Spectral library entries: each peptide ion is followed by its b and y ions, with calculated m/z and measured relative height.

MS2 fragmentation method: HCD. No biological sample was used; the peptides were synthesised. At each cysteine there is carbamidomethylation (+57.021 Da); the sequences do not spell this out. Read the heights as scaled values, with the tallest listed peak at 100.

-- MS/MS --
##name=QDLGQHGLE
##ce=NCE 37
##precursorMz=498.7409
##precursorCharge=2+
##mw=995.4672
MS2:
148.060:87.50 (y1+)
244.093:36.25 (b2+)
261.145:11.25 (y2+)
318.166:5.00 (y3+)
320.656:2.50 (y6++)
357.177:8.75 (b3+)
377.198:2.50 (y7++)
414.198:6.25 (b4+)
425.214:3.75 (b8++)
455.225:100.00 (y4+)
583.283:5.00 (y5+)
640.305:70.02 (y6+)
753.389:23.75 (y7+)
868.416:15.00 (y8+)

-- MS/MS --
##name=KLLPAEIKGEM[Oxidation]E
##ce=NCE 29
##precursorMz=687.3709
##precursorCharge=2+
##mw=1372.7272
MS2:
148.060:2.00 (y1+)
242.186:29.00 (b2+)
295.096:13.00 (y2+)
355.270:100.00 (b3+)
452.323:2.00 (b4+)
481.160:3.00 (y4+)
510.239:30.00 (y9++)
523.360:2.00 (b5+)
540.327:4.00 (b10++)
566.781:18.99 (y10++)
609.255:18.99 (y5+)
613.844:4.00 (b11++)
652.403:7.00 (b6+)
722.339:10.00 (y6+)
765.487:4.00 (b7+)
851.382:5.00 (y7+)
893.582:2.00 (b8+)
922.419:7.00 (y8+)
1019.471:81.98 (y9+)
1079.646:2.00 (b10+)
1132.555:18.01 (y10+)
1245.640:4.00 (y11+)

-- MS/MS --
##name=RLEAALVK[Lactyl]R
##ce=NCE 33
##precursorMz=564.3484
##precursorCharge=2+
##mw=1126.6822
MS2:
175.119:100.00 (y1+)
270.192:9.29 (b2+)
375.235:10.31 (y2+)
399.235:32.98 (b3+)
474.303:6.30 (y3+)
541.309:18.29 (b5+)
587.388:6.93 (y4+)
654.393:45.75 (b6+)
658.425:15.06 (y5+)
729.462:46.97 (y6+)
753.462:96.00 (b7+)
858.504:44.60 (y7+)
953.578:69.58 (b8+)
971.588:71.53 (y8+)

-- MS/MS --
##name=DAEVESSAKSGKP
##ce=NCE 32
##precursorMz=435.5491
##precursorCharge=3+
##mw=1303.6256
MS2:
116.071:100.00 (y1+)
187.071:53.71 (b2+)
316.114:17.91 (b3+)
337.695:2.98 (y7++)
381.211:17.91 (y8++)
388.219:7.46 (y4+)
445.733:22.39 (y9++)
495.267:20.90 (y10++)
516.314:4.48 (y5+)
559.788:7.46 (y11++)
587.351:5.97 (y6+)
674.383:8.95 (y7+)
761.415:25.37 (y8+)
890.458:16.42 (y9+)

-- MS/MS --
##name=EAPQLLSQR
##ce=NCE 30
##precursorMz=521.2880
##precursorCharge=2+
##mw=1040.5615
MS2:
175.119:2.00 (y1+)
201.087:3.00 (b2+)
303.178:2.00 (y2+)
372.722:1.00 (y6++)
390.210:18.99 (y3+)
421.248:100.00 (y7++)
456.767:1.00 (y8++)
503.294:21.00 (y4+)
616.378:30.00 (y5+)
744.436:11.00 (y6+)
841.489:17.00 (y7+)

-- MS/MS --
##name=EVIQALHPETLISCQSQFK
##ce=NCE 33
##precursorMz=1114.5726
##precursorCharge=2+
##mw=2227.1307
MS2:
147.113:8.86 (y1+)
229.118:25.49 (b2+)
294.181:19.41 (y2+)
342.202:13.31 (b3+)
422.240:7.66 (y3+)
470.261:12.83 (b4+)
509.272:20.74 (y4+)
541.298:48.22 (b5+)
637.330:5.53 (y5+)
654.382:15.76 (b6+)
719.356:3.23 (y12++)
787.885:7.37 (y13++)
791.441:28.27 (b7+)
797.361:12.67 (y6+)
884.393:37.96 (y7+)
997.477:11.98 (y8+)
1000.517:6.14 (y17++)
1017.536:3.29 (b9+)
1110.561:5.36 (y9+)
1118.584:5.10 (b10+)
1211.609:10.68 (y10+)
1231.668:13.49 (b11+)
1340.651:10.06 (y11+)
1344.752:13.42 (b12+)
1431.784:3.24 (b13+)
1437.704:100.00 (y12+)
1574.763:21.03 (y13+)
1687.847:8.54 (y14+)
1758.884:4.80 (y15+)

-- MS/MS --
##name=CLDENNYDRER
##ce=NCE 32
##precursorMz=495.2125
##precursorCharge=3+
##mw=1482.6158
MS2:
175.119:6.00 (y1+)
230.635:5.00 (y3++)
274.122:3.00 (b2+)
304.162:2.00 (y2+)
369.680:2.00 (y5++)
389.149:1.00 (b3+)
426.702:3.00 (y6++)
460.263:5.00 (y3+)
483.723:14.00 (y7++)
548.244:27.00 (y8++)
605.758:100.00 (y9++)
662.300:29.00 (y10++)

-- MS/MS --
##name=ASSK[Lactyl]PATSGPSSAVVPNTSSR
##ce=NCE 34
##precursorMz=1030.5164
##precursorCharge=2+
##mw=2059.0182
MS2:
175.119:21.18 (y1+)
349.183:4.61 (y3+)
661.326:100.00 (y6+)
760.395:18.76 (y7+)
807.908:9.42 (y17++)
859.463:10.89 (y8+)
930.500:5.75 (y9+)
1201.617:25.81 (y12+)
1258.639:24.95 (y13+)
1345.671:29.98 (y14+)
1446.718:8.50 (y15+)
1517.755:5.96 (y16+)
1614.808:45.07 (y17+)

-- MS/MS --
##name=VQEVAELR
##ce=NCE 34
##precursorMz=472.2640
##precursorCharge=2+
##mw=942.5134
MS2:
175.119:20.58 (y1+)
228.134:26.07 (b2+)
244.645:0.66 (y4++)
288.203:35.67 (y2+)
294.179:1.94 (y5++)
357.177:8.59 (b3+)
417.246:7.93 (y3+)
488.283:32.18 (y4+)
587.351:38.75 (y5+)
716.394:100.00 (y6+)
844.452:12.90 (y7+)